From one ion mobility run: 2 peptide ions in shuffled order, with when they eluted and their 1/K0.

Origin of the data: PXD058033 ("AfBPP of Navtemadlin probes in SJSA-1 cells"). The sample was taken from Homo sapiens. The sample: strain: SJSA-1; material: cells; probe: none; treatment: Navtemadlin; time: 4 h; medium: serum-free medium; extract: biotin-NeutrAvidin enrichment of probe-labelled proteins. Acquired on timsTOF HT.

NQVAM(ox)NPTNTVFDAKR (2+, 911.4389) RT 6.9 min; 1/K0 = 1.142
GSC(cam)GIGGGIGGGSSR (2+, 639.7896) RT 4.8 min; 1/K0 = 0.942